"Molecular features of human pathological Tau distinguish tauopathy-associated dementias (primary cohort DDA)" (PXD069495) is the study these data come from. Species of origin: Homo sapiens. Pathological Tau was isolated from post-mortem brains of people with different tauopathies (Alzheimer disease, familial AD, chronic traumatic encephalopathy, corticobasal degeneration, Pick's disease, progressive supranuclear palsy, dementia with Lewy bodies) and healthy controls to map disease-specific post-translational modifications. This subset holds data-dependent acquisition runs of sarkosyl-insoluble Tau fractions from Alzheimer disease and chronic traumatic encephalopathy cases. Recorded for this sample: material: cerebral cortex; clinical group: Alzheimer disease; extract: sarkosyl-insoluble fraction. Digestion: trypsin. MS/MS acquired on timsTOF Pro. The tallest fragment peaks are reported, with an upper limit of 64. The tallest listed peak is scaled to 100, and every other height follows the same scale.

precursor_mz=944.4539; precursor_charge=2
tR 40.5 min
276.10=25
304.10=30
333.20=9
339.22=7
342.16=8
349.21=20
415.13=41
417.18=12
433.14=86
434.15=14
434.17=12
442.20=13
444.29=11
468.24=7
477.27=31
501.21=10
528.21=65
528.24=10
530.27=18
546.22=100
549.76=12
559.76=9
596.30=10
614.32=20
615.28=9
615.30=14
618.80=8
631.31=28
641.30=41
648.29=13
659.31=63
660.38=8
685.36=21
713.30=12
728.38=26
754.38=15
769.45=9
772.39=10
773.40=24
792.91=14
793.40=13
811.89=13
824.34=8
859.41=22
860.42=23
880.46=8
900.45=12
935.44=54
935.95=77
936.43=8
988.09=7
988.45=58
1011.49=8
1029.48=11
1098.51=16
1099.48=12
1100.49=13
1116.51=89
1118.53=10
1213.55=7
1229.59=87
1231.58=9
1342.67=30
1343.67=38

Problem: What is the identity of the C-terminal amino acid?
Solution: K (lysine).

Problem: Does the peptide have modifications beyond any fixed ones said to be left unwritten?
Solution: Yes, it is modified: propionamide on C2 and propionamide on C9.

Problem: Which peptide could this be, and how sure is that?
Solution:
1) EC[+71.0371]ELLLQEC[+71.0371]AHQTTK [near certain, 99%]

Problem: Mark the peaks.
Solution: 546.22 b4; 1116.51 y9; 1229.59 y10; 433.14 b3; 935.95 parent-NH3++; 528.21 b4-H2O; 659.31 b5; 988.45 y8; 935.44 parent-H2O++; 641.30 b5-H2O; 415.13 b3-H2O; 1343.67 y11 iso1; 477.27 y4; 1342.67 y11; 304.10 b2; 631.31 a5; 728.38 y12++; 276.10 a2; 860.42 y7 iso1; 859.41 y7; 685.36 y6; 614.32 y5; 349.21 y3; 1098.51 y9-H2O; 754.38 b6-H2O; 615.30 y10++; 792.91 y13++; 1100.49 y9-NH3 iso1; 900.45 b7; 417.18 C[+71.0371]EL internal; 549.76 y9-H2O++; 1099.48 y9-NH3; 1029.48 b8; 772.39 b6; 1011.49 b8-H2O

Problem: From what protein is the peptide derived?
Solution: SEC14-like protein 2 (SEC14L2, O76054), residues 127 to 141.

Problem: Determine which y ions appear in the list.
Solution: y3, y4, y5, y6, y7, y8, y9, y10, y11, y12 and y13.

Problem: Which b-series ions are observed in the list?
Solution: b2, b3, b4, b5, b6, b7 and b8.

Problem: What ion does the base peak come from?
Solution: m/z 546.22 = b4; the first 4 residues (ECEL), charge 1+.